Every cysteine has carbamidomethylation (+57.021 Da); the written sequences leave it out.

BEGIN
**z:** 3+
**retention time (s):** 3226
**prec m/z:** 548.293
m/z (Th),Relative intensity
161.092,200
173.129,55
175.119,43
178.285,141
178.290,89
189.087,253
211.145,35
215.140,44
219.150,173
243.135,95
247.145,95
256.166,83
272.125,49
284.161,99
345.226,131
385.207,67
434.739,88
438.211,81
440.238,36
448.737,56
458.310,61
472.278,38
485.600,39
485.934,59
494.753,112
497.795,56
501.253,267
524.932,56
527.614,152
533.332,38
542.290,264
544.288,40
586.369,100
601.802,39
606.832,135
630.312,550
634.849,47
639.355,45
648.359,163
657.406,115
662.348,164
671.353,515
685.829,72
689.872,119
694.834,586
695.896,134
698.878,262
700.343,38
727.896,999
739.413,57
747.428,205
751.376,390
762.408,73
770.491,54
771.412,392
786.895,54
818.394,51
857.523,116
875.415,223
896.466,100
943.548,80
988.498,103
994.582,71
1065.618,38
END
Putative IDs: {"TSIEM(+15.99)AHSLAQIGVR(+14.02)": "favoured, 65%"}
Annotated peaks:
a2: 161.092
b2: 189.087
int IE-CO: 215.140
int IE: 243.135
b3-H2O: 284.161
y3: 345.226
y4: 458.310
y13(3+): 485.600
y13(3+) 13C: 485.934
y9(2+): 497.795
prec-H2O(3+): 542.290
y5: 586.369
y11(2+): 606.832
y12-CH4SO(2+): 639.355
y6: 657.406
y12-H2O(2+): 662.348
y12(2+): 671.353
y13-CH4SO(2+): 695.896
y13(2+): 727.896
y14-CH4SO(2+): 739.413
y14-H2O(2+): 762.408
y7: 770.491
y14(2+): 771.412
y8: 857.523
y9: 994.582
y10: 1065.618

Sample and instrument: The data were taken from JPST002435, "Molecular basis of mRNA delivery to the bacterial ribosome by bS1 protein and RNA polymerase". The origin of the sample is Escherichia coli. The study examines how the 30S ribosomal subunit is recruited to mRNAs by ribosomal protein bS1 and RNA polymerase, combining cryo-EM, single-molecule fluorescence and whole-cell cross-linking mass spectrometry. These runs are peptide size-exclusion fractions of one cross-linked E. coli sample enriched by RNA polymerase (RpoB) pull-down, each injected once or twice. Proteolysis was carried out with trypsin. Tandem mass spectra were obtained on Orbitrap Fusion Lumos by means of HCD fragmentation.